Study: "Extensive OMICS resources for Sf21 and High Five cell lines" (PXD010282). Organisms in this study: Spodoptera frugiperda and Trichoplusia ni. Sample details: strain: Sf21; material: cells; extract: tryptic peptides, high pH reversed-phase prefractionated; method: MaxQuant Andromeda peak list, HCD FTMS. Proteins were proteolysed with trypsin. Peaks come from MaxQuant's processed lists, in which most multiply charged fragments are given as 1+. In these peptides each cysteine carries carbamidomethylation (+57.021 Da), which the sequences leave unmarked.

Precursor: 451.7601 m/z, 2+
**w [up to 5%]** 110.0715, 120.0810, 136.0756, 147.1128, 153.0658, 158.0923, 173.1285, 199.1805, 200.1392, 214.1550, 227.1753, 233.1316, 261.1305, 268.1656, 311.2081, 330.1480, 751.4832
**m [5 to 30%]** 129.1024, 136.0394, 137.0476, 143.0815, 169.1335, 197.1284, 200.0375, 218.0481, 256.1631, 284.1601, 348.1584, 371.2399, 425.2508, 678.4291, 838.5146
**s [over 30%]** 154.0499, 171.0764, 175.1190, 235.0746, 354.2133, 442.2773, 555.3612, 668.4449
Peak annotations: y(1) +R (175.1190) | y(3) +PV (371.2399) | y(4) +A (442.2773) | y(5) +L (555.3612) | y(6) +L (668.4449) | b(2) +SM(+15.99) (235.0746) | b(3) +L (348.1584) | y(1)-NH3 (158.0923) | y(3)-NH3 (354.2133) | y(4)-NH3 (425.2508) | y(7)-CH4SO (751.4832) | b(2)-CH4SO (171.0764) | b(3)-CH4SO (284.1601) | b(3)-H2O (330.1480) | internal PV-CO (169.1335) | internal PV (197.1284) | internal LL-CO (199.1805) | internal LL (227.1753) | internal APV (268.1656)
Proposed peptide: SM(+15.99)LLAPVR
Reliability: 0.99
Modified residues: oxidation on M2
Monoisotopic mass: 901.5055 Da
Mass error: +0.1 ppm
Explained intensity: 68%
Bond coverage: 5 of 7
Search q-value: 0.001
Observed mass: 901.506 Da